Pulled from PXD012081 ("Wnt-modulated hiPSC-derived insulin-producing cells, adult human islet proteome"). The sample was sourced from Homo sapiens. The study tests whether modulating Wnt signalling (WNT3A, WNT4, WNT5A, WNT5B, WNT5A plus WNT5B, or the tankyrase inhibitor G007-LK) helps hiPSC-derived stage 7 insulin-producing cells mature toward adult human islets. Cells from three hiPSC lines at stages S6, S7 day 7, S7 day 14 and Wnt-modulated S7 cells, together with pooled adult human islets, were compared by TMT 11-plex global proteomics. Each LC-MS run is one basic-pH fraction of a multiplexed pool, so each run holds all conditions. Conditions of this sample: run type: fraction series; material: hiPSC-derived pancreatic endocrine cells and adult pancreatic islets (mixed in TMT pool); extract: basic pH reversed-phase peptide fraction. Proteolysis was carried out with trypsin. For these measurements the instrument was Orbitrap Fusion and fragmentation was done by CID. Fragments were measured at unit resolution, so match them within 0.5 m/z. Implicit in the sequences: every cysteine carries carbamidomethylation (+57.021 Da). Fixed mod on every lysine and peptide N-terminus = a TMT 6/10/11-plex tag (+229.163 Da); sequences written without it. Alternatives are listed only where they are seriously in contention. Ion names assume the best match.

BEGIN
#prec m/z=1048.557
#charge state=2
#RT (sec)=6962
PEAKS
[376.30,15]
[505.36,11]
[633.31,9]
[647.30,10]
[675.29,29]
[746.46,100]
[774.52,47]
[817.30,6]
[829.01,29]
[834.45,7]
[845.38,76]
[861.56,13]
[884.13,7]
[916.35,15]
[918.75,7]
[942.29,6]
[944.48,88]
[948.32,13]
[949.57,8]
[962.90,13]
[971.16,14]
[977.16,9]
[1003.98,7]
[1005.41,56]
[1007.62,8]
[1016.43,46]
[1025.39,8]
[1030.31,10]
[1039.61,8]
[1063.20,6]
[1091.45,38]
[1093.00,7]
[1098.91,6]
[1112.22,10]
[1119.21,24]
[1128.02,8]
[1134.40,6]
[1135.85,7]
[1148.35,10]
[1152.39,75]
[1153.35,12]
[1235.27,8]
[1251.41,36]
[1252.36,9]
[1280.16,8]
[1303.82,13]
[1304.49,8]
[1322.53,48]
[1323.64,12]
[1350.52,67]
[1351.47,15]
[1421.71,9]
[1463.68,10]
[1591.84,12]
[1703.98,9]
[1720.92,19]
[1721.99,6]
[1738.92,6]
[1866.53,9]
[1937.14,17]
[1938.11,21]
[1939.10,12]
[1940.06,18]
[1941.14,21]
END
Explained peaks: {"y1": 376.30, "y2": 505.36, "y3": 633.31, "y4": 746.46, "y5": 861.56, "y6": 948.32, "y7": 1005.41, "y8": 1152.39, "y9": 1251.41, "y10": 1322.53, "y11": 1421.71, "y14": 1703.98, "b4": 675.29, "b5": 774.52, "b6": 845.38, "b7": 944.48, "b8": 1091.45, "b9": 1148.35, "b11": 1350.52, "b12": 1463.68, "b13": 1591.84, "b14": 1720.92, "y8-18": 1134.40, "a4": 647.30, "a6": 817.30, "precursor-18^2": 1039.61, "y8 isotope": 1153.35, "y9 isotope": 1252.36, "y10 isotope": 1323.64, "b11 isotope": 1351.47, "b14 isotope": 1721.99}
Top hit: YD[Dehydrated]GQVAVFGSDLQEK, probability 85%
Chemical formula: C89[13C]8H148N20[15N]2O29
Explained intensity: 69%
Source protein: Ubiquitin-like modifier-activating enzyme 1 (UBA1, P22314)
Residues: 451-465
Taxon: Homo sapiens
Precursor neutral mass: 2095.099 Da
Order taken from the database: D2-Q4